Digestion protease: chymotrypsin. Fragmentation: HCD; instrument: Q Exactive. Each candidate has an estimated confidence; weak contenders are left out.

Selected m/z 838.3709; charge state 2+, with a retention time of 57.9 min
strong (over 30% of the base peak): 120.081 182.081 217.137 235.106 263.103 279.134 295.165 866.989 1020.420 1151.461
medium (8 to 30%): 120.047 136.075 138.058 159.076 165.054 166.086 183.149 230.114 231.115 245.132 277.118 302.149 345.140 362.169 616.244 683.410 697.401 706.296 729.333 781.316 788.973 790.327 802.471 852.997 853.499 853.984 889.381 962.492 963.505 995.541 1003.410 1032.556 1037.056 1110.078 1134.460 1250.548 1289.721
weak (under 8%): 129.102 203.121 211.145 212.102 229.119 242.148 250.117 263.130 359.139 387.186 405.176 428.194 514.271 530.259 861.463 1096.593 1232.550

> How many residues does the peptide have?
Peptide length = 14 residues.

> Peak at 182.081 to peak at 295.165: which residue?
Delta = 113.084; match: leucine or isoleucine (L/I) (residue mass 113.084).

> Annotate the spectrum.
y1 = 182.081, y2 = 295.165, b2 = 263.103, b3 = 362.169, b6 = 706.296, b9 = 1020.420, b10 = 1151.461, b11 = 1250.548, b9-NH3 = 1003.410, b10-NH3 = 1134.460, a2 = 235.106, internal SQE = 345.140, imm F = 120.081, imm Y = 136.075

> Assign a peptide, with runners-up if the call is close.
DFVSQEQGEMVMLY (confident, 99%)